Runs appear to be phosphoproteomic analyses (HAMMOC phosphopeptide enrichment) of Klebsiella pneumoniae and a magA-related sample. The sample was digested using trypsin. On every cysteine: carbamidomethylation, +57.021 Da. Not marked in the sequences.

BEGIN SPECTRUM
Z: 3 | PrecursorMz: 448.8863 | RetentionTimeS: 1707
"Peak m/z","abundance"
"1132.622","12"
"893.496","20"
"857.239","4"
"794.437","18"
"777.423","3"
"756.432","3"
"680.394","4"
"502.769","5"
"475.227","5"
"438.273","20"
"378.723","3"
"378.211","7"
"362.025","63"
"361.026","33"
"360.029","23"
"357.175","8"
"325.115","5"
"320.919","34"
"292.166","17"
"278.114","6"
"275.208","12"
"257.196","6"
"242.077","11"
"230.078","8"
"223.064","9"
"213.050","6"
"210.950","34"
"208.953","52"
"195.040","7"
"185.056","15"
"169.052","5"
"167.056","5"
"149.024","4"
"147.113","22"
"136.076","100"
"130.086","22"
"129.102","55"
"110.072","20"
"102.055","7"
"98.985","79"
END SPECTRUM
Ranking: {"DNGTYNEIYKK": "firm"}
Mods: none
Mass error: +1.0 ppm
Intensity explained: 38%
Cleavages seen: 6 of 10
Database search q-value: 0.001
Explained peaks: E immonium = 102.06, y1-H2O = 129.10, y1-NH3 = 130.09, Y immonium = 136.08, y1 = 147.11, b2-NH3 = 213.05, b2 = 230.08, y2-H2O = 257.20, y2 = 275.21, int(NEI) = 357.18, y3 = 438.27, y5 = 680.39, y6-NH3 = 777.42, y6 = 794.44